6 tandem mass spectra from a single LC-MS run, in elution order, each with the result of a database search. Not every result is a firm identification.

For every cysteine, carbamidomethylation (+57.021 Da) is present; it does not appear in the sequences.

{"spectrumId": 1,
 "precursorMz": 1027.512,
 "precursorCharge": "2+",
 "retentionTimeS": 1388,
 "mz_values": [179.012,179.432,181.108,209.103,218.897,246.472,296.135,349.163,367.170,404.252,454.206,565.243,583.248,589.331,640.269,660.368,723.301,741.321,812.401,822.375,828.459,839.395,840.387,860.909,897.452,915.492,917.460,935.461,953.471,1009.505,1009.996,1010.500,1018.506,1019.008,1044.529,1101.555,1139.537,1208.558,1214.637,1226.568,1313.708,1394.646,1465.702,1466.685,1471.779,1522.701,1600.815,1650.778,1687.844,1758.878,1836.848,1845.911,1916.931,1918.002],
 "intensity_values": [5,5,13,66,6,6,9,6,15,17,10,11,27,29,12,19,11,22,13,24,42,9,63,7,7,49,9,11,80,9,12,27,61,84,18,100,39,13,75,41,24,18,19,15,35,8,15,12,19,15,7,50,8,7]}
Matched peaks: 404.252 y4 | 589.331 y6 | 660.368 y7 | 828.459 y9 | 915.492 y10 | 1044.529 y11 | 1101.555 y12 | 1214.637 y13 | 1313.708 y14 | 1471.779 y16 | 1600.815 y17 | 1687.844 y18 | 1758.878 y19 | 1845.911 y20 | 209.103 b2 | 296.135 b3 | 367.170 b4 | 454.206 b5 | 583.248 b6 | 640.269 b7 | 741.321 b8 | 840.387 b9 | 953.471 b10 | 1010.500 b11 | 1139.537 b12 | 1226.568 b13 | 1394.646 b15 | 1465.702 b16 | 1522.701 b17 | 1650.778 b18 | 349.163 b4-H2O | 565.243 b6-H2O | 723.301 b8-H2O | 822.375 b9-H2O | 935.461 b10-H2O | 1208.558 b13-H2O | 181.108 a2 | 1018.506 prec-H2O²⁺ | 1019.008 prec-NH3²⁺
Hits:
- HASASQ(+0.98)GTVIGESPAAGQSVAK | 99%
Share of listed intensity explained: 91% | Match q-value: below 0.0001

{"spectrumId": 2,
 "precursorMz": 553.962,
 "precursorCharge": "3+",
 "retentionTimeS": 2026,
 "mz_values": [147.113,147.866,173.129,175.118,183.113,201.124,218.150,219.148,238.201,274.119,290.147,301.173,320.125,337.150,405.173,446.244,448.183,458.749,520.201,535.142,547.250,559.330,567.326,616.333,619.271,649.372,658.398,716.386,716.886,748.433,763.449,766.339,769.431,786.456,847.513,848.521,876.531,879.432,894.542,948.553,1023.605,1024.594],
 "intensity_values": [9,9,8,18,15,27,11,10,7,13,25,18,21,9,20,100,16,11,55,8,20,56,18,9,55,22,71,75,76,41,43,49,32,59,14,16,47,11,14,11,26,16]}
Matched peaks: 175.118 y1 | 290.147 y2 | 405.173 y3 | 520.201 y4 | 619.271 y5 | 766.339 y6 | 879.432 y7 | 616.333 y10²⁺ | 716.386 y12²⁺ | 894.542 b8 | 567.326 b5-H2O | 763.449 b7-H2O | 876.531 b8-H2O | 1023.605 b9-H2O | 1024.594 b9-NH3 | 201.124 a2 | 716.886 y12²⁺ M+1
Hits:
- EVSLRPVLFVDDDR | 99%
Share of listed intensity explained: 49% | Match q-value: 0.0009

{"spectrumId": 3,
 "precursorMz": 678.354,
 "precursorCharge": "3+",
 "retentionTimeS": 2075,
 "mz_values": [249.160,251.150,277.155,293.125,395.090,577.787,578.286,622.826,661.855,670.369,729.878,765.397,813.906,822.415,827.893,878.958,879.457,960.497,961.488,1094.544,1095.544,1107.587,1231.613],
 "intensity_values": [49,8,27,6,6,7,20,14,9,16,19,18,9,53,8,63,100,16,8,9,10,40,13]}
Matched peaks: 1094.544 y11 | 1231.613 y12 | 729.878 y15²⁺ | 765.397 y16²⁺ | 822.415 y17²⁺ | 878.958 y18²⁺ | 960.497 y19²⁺ | 277.155 b2 | 813.906 y17-NH3²⁺ | 661.855 b14-H2O²⁺ | 249.160 a2 | 251.150 internal-IH | 879.457 y18²⁺ M+1 | 1095.544 y11 M+1
Hits:
- LYINAGGIHGSGLSVTSGW(+15.99)K | 30%
- LYINAGGIH(+15.99)GSGLSVTSGWK | 5%
- none of these | 65%
The site of the modification is ambiguous.

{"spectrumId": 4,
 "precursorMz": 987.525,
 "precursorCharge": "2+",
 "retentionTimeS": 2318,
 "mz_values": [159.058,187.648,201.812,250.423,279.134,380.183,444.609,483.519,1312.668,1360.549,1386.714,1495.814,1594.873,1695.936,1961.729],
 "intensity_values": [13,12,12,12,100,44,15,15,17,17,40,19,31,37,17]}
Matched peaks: 279.134 y2 | 380.183 y3 | 1495.814 b15 | 1594.873 b16 | 1695.936 b17
Hits:
- LIKDAEEVGADGILAVTPY | 60%
- none of these | 40%

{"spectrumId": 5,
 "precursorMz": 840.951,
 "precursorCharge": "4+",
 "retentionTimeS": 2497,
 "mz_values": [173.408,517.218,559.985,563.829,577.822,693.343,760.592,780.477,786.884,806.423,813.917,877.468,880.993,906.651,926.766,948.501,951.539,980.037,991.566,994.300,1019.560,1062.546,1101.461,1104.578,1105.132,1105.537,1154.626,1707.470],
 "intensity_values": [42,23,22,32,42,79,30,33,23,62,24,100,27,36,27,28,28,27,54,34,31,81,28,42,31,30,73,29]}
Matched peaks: 693.343 y7 | 806.423 y8 | 877.468 y9 | 948.501 y10 | 1062.546 y11 | 780.477 b8 | 991.566 b10 | 1154.626 b11 | 577.822 b11²⁺
Hits:
- LIARPAGTPNYPALSTAIYTNINAALN(+0.98)GSTSVK | 80%
- none of these | 20%

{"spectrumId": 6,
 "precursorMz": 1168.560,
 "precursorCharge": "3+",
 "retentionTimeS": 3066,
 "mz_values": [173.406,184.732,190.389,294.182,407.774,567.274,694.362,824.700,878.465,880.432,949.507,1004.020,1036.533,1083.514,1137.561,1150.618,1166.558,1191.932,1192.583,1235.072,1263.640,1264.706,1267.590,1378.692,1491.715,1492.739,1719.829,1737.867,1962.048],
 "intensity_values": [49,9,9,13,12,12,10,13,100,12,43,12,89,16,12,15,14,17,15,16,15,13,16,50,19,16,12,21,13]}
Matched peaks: 294.182 y2 | 878.465 y8 | 949.507 y9 | 1036.533 y10 | 1263.640 y12 | 1378.692 y13 | 1737.867 y16 | 1267.590 b12 | 1719.829 y16-H2O | 1166.558 y22-H2O²⁺
Hits:
- YFSNAN(+0.98)SLNAALQSGQVN(+0.98)MIDNLSAPSDATLFK | 15%
- YFSNANSLN(+0.98)AALQSGQVN(+0.98)MIDNLSAPSDATLFK | 15%
- YFSN(+0.98)ANSLNAALQSGQVN(+0.98)MIDNLSAPSDATLFK | 15%
- none of these | 55%
The site of the modification is ambiguous.

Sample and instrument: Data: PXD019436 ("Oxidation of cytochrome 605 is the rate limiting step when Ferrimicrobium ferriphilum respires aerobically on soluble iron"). The sample analysed here came from Ferrimicrobium acidiphilum DSM 19497. Conditions of this sample: strain: DSM 19497; material: cells. Enzyme: trypsin. Precursors were fragmented using HCD; instrument: Orbitrap Fusion.